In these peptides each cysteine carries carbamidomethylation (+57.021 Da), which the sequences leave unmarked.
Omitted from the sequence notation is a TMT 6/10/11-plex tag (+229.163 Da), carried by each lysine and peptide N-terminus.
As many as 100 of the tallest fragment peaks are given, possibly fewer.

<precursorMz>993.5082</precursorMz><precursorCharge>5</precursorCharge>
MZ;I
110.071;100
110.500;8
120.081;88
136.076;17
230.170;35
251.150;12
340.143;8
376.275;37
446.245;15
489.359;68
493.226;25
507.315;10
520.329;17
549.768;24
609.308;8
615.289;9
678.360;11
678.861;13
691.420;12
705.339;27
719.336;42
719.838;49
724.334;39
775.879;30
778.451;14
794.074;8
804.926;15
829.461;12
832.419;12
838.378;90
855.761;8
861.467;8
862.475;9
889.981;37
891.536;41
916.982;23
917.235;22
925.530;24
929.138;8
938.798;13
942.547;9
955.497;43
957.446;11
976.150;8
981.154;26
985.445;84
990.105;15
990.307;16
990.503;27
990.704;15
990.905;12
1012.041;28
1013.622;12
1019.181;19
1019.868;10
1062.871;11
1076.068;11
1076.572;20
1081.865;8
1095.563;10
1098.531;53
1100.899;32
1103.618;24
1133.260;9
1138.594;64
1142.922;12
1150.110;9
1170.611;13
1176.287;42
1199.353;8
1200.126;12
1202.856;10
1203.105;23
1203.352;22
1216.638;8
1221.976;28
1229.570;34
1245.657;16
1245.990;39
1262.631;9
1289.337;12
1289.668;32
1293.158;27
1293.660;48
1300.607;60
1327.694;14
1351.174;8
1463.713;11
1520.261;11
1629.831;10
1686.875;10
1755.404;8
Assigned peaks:
y1 +K	376.275
y2 +I	489.359
y4 +SD	691.420
y5 +S	778.451
y6 +L	891.536
y8 +PD	1103.618
y12^2	804.926
y13^2 +L	861.467
y14^2 +G	889.981
y15^2 +M	955.497
y16^2 +L	1012.041
y17^2 +Q	1076.068
y19^2 +TF	1200.126
y21^2 +GE	1293.158
y23^3 +KD	1019.868
y25^3 +NE	1100.899
y26^3 +I	1138.594
y27^3 +L	1176.287
y28^3 +H	1221.976
y29^3 +A	1245.657
y30^3 +M	1289.337
b2 +TD	446.245
b3 +Y	609.308
b4 +D	724.334
b5 +N	838.378
b6 +F	985.445
b7 +L	1098.531
b8 +M	1229.570
b9 +A	1300.607
b10^2 +H	719.336
b11^2 +L	775.879
b12^2 +I	832.419
b18^3	855.761
b21^3 +TFQ	981.154
y27-17^2	1755.404
a6	957.446
prec-17^5	990.105
int HL	251.150
int MAH	340.143
imm. H	110.071
imm. F	120.081
imm. Y	136.076
cleaved tag	230.170
b10^2 isotope	719.838
prec-17^5 isotope	990.307
prec-17^5 2nd isotope	990.503
prec-17^5 3rd isotope	990.704
y17^2 isotope	1076.572
y29^3 isotope	1245.990
y30^3 isotope	1289.668
y21^2 isotope	1293.660
Peptide: TDYDNFLMAHLINEKDGETFQLMGLYGREPDLSSDIK
Reliability: secure, 99%
Other contenders: none in contention
PTMs: only the fixed ones
Formula: C212[13C]12H347N50[15N]3O69S2
Intensity explained: 75%
Observed mass: 4962.505 Da

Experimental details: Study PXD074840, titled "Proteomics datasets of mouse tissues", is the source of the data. The specimen is from Mus musculus. Recorded for this sample: strain: C57BL/6N; sex: male and female mixed in TMT set. The peptides result from digestion with trypsin. Which instrument and fragmentation? Orbitrap Exploris 240 and HCD.